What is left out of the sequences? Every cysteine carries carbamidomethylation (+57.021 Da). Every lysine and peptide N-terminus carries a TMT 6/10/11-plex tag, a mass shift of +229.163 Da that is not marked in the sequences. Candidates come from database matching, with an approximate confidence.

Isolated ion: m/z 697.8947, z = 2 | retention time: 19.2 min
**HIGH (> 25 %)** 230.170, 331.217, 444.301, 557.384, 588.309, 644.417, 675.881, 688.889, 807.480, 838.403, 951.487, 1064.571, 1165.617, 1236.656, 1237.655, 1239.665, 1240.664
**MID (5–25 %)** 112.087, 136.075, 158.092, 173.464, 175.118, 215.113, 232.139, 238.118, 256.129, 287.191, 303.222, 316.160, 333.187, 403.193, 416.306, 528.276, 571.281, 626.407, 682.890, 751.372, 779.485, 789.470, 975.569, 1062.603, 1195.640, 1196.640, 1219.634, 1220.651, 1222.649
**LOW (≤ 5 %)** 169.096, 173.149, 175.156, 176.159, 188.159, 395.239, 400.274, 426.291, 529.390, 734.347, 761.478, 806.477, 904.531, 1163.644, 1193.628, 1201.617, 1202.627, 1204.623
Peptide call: TILSYPASTGR
Match confidence: 99%
Chemical formula: C59[13C]4H104N15[15N]O19; Calculated monoisotopic mass: 1393.7768 Da; Precursor error: -1.4 ppm; Matched intensity: 62%; Cleavages seen: 10 of 10; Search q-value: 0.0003
Identified fragments: R-NH3 immonium (112.087), Y immonium (136.075), y1-NH3 (158.092), int PA (169.096), y1 (175.118), y2-NH3 (215.113), cleaved tag (230.170), y2 (232.139), int PAS-H2O (238.118), int PAS (256.129), a1 (303.222), y3-NH3 (316.160), b1 (331.217), y3 (333.187), y4-NH3 (403.193), a2 (416.306), b2-H2O (426.291), b2 (444.301), a3 (529.390), b3 (557.384), y6-NH3 (571.281), y6 (588.309), b4-H2O (626.407), b4 (644.417), parent-H2O(2+) (688.889), y7-NH3 (734.347), y7 (751.372), a5 (779.485), b5-H2O (789.470), b5 (807.480), y8 (838.403), b6 (904.531), y9 (951.487), b7 (975.569), b8 (1062.603), y10 (1064.571), b9 (1163.644)

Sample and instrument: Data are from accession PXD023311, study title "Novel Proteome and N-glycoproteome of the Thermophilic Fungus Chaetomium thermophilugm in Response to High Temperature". The sample under study is from Thermochaetoides thermophila. Conditions of this sample: strain: CGMCC 3.17990; material: mycelium; medium: CCM medium; time: 3 days growth; temperature: 30, 50 and 55 °C mixed in one TMT set; fraction: 13. The digest was prepared with trypsin. Spectra were recorded on Q Exactive Plus using HCD fragmentation.